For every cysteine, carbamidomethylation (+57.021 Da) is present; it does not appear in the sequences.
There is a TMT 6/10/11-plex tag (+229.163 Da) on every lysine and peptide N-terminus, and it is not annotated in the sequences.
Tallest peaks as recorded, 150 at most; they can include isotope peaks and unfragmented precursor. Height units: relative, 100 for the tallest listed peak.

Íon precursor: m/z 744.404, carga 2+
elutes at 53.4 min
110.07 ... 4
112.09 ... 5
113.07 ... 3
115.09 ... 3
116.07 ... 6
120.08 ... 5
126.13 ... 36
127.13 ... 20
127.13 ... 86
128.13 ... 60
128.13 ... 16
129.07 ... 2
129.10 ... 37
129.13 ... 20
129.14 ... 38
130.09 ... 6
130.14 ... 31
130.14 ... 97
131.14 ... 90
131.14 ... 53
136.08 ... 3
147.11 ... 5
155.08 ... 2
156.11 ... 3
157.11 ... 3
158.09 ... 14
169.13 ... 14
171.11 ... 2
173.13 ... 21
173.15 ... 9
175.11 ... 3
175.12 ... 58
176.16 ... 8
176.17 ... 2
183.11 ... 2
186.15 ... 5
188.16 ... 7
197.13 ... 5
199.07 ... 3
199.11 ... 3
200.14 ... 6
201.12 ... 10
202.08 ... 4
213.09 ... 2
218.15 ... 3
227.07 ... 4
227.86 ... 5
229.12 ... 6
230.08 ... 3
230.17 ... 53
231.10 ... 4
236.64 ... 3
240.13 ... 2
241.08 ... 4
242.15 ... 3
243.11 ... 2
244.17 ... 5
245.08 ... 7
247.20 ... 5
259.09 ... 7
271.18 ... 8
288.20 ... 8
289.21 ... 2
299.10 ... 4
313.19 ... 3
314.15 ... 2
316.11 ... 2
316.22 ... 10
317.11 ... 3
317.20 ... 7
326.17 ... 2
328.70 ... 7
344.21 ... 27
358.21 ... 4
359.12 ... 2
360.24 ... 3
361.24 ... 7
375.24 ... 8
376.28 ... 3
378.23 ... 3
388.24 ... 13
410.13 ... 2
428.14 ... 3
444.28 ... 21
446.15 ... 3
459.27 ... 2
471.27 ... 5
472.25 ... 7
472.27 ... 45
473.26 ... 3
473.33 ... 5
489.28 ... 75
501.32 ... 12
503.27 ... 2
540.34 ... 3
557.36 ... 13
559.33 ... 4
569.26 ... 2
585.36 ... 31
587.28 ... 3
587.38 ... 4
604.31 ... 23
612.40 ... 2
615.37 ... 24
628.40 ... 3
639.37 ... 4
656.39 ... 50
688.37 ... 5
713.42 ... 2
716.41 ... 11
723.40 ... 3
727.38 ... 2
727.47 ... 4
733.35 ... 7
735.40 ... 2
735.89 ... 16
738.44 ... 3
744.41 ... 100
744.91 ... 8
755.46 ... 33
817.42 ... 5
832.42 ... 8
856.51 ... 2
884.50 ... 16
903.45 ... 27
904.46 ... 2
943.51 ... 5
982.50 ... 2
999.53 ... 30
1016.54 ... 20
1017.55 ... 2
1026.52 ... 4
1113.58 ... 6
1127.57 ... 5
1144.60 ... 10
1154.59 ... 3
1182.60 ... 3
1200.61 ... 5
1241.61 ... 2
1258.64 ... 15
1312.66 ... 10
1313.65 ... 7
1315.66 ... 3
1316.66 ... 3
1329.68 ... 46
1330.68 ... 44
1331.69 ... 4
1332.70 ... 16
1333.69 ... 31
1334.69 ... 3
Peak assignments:
175.12,y1 +R
288.20,y2 +L
375.24,y3 +S
489.28,y4 +N
604.31,y5 +D
733.35,y6 +E
832.42,y7 +V
903.45,y8 +A
1016.54,y9 +I
1144.60,y10 +Q
344.21,b1 +N
472.27,b2 +Q
585.36,b3 +I
656.39,b4 +A
755.46,b5 +V
884.50,b6 +E
999.53,b7 +D
1113.58,b8 +N
1200.61,b9 +S
157.11,y1-H2O
158.09,y1-NH3
271.18,y2-NH3
358.21,y3-NH3
471.27,y4-H2O
472.25,y4-NH3
587.28,y5-NH3
1127.57,y10-NH3
639.37,b4-NH3
738.44,b5-NH3
982.50,b7-NH3
1182.60,b9-H2O
316.22,a1
444.28,a2
557.36,a3
628.40,a4
727.47,a5
856.51,a6
735.40,precursor-H2O^2
735.89,precursor-NH3^2
744.41,precursor^2
171.11,internal AV
173.13,internal SL-CO
183.11,internal SL-H2O
201.12,internal SL
202.08,internal NS
227.07,internal ED-H2O
229.12,internal VE
230.08,internal DN
242.15,internal QI
245.08,internal ED
299.10,internal DNS-H2O
313.19,internal QIA
317.11,internal DNS
359.12,internal EDN
446.15,internal EDNS
112.09,imm. R-NH3
230.17,tag ion
126.13,reporter
127.13,reporter
127.13,reporter
128.13,reporter
128.13,reporter
129.13,reporter
129.14,reporter
130.14,reporter
130.14,reporter
131.14,reporter
131.14,reporter
289.21,y2 M+1
473.26,y4-NH3 M+1
744.91,precursor^2 M+1
904.46,y8 M+1
1017.55,y9 M+1
Putative peptide: NQIAVEDNSLR (prob. 99%)
Modified residues: only the fixed ones
Chemical formula: C59[13C]4H107N18[15N]O22
Explained intensity: 73%
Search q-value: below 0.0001
Protein match: von Willebrand factor A domain-containing protein 8 (c12.2, M9PHH0)
Observed mass: 1486.793 Da

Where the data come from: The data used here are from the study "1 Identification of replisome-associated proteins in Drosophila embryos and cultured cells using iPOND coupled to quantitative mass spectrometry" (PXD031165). This one is from Drosophila melanogaster. The sample: extract: iPOND streptavidin pull-down of EdU-labelled nascent chromatin; multiplexed conditions: EdU pulse and thymidine chase replicates. Protease used: trypsin. The peptide ions were fragmented by HCD.